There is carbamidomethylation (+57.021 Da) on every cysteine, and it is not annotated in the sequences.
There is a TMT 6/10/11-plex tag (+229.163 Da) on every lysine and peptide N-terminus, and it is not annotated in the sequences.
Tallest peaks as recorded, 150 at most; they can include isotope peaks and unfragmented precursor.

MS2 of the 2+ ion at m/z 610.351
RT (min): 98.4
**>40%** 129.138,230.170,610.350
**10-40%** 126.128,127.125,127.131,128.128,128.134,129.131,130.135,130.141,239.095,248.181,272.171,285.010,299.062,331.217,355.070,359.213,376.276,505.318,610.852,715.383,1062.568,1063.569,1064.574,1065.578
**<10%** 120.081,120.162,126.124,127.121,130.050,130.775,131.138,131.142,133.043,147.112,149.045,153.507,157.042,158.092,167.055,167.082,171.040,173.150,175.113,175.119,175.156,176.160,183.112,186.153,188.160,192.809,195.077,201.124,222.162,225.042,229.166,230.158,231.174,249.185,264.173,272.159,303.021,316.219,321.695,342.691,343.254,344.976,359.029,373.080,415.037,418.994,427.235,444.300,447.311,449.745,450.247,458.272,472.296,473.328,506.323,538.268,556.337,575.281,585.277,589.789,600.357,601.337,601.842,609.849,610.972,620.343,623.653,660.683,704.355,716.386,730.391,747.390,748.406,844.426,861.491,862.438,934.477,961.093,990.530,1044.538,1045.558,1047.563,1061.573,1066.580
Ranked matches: {"EIEFLPSR": "highly likely, 90%"}
PTMs: only the fixed ones
Formula: C53[13C]4H91N12[15N]O16
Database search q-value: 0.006
Source protein: Acetyl-CoA carboxylase 2 (ACACB, O00763)
Residues the ladder does not order: P6-S7
Assigned peaks: F immonium at 120.081, reporter at 126.124, reporter at 126.128, reporter at 127.121, reporter at 127.125, reporter at 127.131, reporter at 128.128, reporter at 128.134, reporter at 129.131, reporter at 129.138, reporter at 130.135, reporter at 130.141, reporter at 131.138, reporter at 131.142, y(1)-NH3 at 158.092, y(1) at 175.119, cleaved tag at 230.170, cleaved tag 13C at 231.174, a(1) at 331.217, b(1) at 359.213, a(2) at 444.300, b(2) at 472.296, b(3) at 601.337, p++ at 610.350, p++ 13C at 610.852, b(4)-H2O at 730.391, b(4) at 748.406, b(5) at 861.491

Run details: Species of origin: Homo sapiens. Recorded for this sample: material: lung tissue; clinical group: never-smoker lung adenocarcinoma without EGFR or ALK alteration; extract: tryptic peptides, high-pH reversed-phase fraction, global proteome; fraction: 16. Proteolysis was carried out with trypsin. Fragmentation: HCD; instrument: Q Exactive.